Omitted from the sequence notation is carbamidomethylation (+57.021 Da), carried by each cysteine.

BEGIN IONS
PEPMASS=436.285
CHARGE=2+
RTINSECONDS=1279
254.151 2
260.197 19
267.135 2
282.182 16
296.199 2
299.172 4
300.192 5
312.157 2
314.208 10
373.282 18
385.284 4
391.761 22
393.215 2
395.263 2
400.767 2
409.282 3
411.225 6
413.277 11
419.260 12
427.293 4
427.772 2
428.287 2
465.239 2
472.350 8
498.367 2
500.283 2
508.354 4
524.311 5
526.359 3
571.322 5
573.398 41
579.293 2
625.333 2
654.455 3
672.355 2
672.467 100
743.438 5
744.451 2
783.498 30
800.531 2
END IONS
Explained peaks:
m/z 260.20: y(2)
m/z 282.18: internal VTV-H2O
m/z 296.20: internal TVL-H2O
m/z 299.17: b(3)
m/z 300.19: internal VTV
m/z 314.21: internal TVL
m/z 373.28: y(3)
m/z 391.76: y(7)-H2O 2+
m/z 400.77: y(7) 2+
m/z 413.28: internal VTVL
m/z 427.29: internal TVLL
m/z 427.77: precursor-NH3 2+
m/z 472.35: y(4)
m/z 573.40: y(5)
m/z 654.46: y(6)-H2O
m/z 672.47: y(6)
m/z 783.50: y(7)-NH3
m/z 800.53: y(7)
Leading candidate: AQVTVLLK
Posterior probability: 99%
PTMs: none
Share of listed intensity explained: 81%
Backbone bonds with an ion: 6 of 7
Source protein: Translation initiation factor IF-3 (infC, Q1DES4)
Order not fixed by the main ion series: L7-K8

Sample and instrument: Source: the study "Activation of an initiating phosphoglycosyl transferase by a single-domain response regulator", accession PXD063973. The sample was prepared from Myxococcus xanthus DK 1622. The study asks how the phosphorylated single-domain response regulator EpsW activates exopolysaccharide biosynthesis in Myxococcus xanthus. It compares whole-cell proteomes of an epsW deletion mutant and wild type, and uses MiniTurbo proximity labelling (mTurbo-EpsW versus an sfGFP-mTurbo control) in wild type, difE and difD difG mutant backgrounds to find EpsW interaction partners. Recorded for this sample: strain: DK1622 background; material: cells. Digested with trypsin. Note that the data were acquired on Orbitrap Exploris 480 with HCD fragmentation.